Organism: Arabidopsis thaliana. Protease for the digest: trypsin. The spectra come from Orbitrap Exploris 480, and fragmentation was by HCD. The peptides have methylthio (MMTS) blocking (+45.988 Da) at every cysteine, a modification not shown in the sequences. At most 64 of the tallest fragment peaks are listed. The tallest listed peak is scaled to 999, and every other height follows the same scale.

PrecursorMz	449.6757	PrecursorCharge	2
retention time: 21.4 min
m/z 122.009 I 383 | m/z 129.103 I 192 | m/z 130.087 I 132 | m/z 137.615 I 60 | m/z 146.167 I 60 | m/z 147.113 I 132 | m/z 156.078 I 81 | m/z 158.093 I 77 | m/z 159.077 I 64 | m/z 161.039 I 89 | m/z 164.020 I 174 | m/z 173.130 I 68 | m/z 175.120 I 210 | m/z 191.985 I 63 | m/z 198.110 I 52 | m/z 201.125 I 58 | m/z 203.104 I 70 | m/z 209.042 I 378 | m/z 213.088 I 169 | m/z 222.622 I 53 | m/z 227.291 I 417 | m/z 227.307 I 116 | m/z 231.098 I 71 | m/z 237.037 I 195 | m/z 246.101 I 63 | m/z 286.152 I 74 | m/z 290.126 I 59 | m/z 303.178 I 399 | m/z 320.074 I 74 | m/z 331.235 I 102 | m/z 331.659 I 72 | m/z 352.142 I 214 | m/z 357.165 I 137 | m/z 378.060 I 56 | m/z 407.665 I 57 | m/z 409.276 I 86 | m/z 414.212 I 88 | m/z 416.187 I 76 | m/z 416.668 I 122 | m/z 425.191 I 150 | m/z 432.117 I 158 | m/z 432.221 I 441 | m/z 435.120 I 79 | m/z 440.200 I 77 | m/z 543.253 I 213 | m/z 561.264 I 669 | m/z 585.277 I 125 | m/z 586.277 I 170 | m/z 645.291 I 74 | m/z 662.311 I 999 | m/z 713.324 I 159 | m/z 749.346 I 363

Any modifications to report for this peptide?
Yes, the following: deamidation on Q4.

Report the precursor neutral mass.
Applying (m/z − 1.00728) × 2 yields 897.337 Da.

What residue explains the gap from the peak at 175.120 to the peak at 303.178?
The match is glutamine (Q): gap 128.058, residue mass 128.059.

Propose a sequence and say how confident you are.
CSTQ(deam)EQR - probable, 90%

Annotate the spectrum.
y1	175.120
y2	303.178
y3	432.221
y4	561.264
y5	662.311
y5++	331.659
y6	749.346
b2	237.037
y1-NH3	158.093
y2-NH3	286.152
y3-H2O	414.212
y4-H2O	543.253
y5-NH3	645.291
b3-H2O	320.074
a1	122.009
a2	209.042
int(TQ(deam)-CO)	203.104
int(TQ(deam)-H2O)	213.088
int(TQ(deam))	231.098

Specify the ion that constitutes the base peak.
At m/z 662.311 the ion is y5, which denotes the last 5 residues (TQEQR), charge 1+.